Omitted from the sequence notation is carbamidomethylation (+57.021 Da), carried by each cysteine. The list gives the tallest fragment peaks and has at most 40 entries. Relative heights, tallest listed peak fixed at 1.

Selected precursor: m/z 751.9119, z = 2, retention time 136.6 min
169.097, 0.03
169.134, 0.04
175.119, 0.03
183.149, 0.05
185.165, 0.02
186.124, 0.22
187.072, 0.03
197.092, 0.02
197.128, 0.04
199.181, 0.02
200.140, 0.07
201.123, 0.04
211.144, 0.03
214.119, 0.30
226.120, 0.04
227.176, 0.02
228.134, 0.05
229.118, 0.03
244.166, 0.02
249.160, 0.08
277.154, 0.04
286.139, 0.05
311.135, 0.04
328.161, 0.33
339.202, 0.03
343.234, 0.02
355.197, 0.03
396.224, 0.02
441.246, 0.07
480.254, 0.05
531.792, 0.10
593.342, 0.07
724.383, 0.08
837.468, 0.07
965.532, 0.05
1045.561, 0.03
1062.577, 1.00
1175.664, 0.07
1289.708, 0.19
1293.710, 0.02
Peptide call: NVNLPQLMLGTFR
Estimated probability: 99%
Modified residues: none | Monoisotopic mass: 1501.8075 Da | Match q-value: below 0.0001 | Protein match: Membrane protein insertase YidC (yidC, O66561) | Residues: 55-67 | Species: Aquifex aeolicus | Order not fixed by the main ion series: N1-V2, G10-F12
Interpreted peaks: 175.119 y1, 183.149 LP-CO internal, 186.124 a2, 197.092 b2-NH3, 200.140 NL-CO internal, 211.144 LP internal, 214.119 b2, 226.120 PQ internal, 228.134 NL internal, 311.135 b3-NH3, 328.161 b3, 339.202 LPQ internal, 441.246 b4, 480.254 y4, 531.792 y9(2+), 593.342 y5, 724.383 y6, 837.468 y7, 965.532 y8, 1045.561 y9-NH3, 1062.577 y9, 1175.664 y10, 1289.708 y11

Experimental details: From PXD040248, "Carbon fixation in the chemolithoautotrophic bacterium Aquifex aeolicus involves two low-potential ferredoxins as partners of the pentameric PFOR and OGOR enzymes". In terms of species, the sample is from Aquifex aeolicus. Recorded for this sample: strain: VF5; material: cells; medium: SME mineral medium with thiosulfate under H2/CO2; time: late exponential phase; extract: total protein extract (5% SDS), S-Trap digestion. For digestion, trypsin was used. Recorded with HCD fragmentation (instrument: Q Exactive).